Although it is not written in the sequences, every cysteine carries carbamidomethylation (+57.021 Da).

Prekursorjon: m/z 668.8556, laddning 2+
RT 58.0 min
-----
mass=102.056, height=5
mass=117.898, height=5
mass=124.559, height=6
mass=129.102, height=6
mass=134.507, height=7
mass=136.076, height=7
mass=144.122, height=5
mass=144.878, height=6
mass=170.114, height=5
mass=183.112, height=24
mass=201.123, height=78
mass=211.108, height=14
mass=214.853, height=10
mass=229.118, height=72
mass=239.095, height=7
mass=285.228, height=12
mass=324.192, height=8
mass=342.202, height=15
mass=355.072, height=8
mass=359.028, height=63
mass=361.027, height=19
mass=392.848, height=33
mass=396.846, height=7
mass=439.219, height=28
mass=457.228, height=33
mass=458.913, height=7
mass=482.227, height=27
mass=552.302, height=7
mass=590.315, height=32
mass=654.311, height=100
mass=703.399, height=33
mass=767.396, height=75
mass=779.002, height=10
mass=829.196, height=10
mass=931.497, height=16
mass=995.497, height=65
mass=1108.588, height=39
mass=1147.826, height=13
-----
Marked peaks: 102.056 -> a1, 129.102 -> y1-H2O, 201.123 -> a2, 211.108 -> b2-H2O, 229.118 -> b2, 324.192 -> b3-H2O, 342.202 -> b3, 439.219 -> b4-H2O, 457.228 -> b4, 482.227 -> y4, 552.302 -> b5-H2O, 590.315 -> y6-CH4SO, 654.311 -> y6, 703.399 -> y7-CH4SO, 767.396 -> y7, 995.497 -> y9, 1108.588 -> y10
Peptide: EVIDLITASM[Oxidation]TK
Reliability: 0.99
Mods: oxidation on M10 | Molecular formula: C57H101N13O21S | Calculated monoisotopic mass: 1335.6956 Da | Precursor mass error: +0.8 ppm | Bonds covered: 6 of 11 | Residues the ladder does not order: E1-V2, T7-A8, S9-K12

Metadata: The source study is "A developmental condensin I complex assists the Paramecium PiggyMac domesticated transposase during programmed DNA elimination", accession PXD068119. Material from Paramecium tetraurelia was analysed. The peptides result from digestion with trypsin. Instrument | timsTOF Pro 2.